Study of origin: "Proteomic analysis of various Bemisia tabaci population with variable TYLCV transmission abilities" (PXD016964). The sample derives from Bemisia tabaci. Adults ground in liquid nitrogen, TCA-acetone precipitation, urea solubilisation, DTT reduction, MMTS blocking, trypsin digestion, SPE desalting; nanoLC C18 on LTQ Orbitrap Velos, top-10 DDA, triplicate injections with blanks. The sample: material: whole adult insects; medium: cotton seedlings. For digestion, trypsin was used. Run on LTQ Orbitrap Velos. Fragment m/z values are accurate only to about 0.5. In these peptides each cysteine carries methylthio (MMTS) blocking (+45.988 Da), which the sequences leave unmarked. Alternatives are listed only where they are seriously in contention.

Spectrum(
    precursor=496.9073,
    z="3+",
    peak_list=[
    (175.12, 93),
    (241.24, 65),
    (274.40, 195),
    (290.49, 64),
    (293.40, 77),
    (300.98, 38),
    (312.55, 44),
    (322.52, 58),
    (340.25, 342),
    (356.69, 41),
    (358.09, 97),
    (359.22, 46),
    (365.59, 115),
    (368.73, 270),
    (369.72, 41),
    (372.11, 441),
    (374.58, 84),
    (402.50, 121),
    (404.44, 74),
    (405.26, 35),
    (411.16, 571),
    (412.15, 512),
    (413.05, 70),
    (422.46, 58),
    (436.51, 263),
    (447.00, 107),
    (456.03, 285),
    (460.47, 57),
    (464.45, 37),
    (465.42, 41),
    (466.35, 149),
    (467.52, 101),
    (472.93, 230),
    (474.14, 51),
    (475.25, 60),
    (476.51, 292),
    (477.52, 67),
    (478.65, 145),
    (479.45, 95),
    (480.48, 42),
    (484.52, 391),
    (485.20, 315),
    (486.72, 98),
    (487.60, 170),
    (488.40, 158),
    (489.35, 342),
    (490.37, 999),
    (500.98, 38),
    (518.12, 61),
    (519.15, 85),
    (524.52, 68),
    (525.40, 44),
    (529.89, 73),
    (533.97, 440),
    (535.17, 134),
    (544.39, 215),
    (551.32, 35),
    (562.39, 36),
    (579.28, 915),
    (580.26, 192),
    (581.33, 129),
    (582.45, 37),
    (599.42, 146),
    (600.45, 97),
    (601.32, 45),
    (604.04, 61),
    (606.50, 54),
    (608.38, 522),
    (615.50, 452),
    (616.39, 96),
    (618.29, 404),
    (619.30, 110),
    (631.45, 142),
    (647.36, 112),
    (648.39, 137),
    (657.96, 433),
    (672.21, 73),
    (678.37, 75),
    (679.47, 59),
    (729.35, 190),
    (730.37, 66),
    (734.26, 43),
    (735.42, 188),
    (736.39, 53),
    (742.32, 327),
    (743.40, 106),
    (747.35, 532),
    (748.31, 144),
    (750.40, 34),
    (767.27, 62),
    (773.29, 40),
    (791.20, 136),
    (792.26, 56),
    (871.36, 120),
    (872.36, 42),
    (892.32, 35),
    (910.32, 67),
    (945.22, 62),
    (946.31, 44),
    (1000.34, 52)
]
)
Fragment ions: 175.12 is y1 +R; 489.35 is y4 +SQV; 618.29 is y5 +E; 747.35 is y6 +E; 910.32 is y7 +Y; 456.03 is y7^2; 579.28 is b5; 742.32 is b6 +Y; 372.11 is b6^2; 871.36 is b7 +E; 436.51 is b7^2; 1000.34 is b8 +E; 544.39 is b9^2 +S; 608.38 is b10^2 +Q; 657.96 is b11^2 +V; 729.35 is y6-18; 599.42 is b10-18^2; 580.26 is b5 M+1; 619.30 is y5 M+1; 743.40 is b6 M+1; 748.31 is y6 M+1; 872.36 is b7 M+1
ID: HAEQLYEESQVR (prob. 99%)
Chemical formula: C63H97N19O23 | Precursor mass error: -0.3 ppm | Share of listed intensity explained: 37% | Backbone bonds with an ion: 7 of 11 | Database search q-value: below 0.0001 | Protein: Myosin tail domain-containing protein (BEMITA_LOCUS10627, A0A9P0ADE7) | Neutral mass: 1487.700 Da | Order not shown by the fragments: H1-L5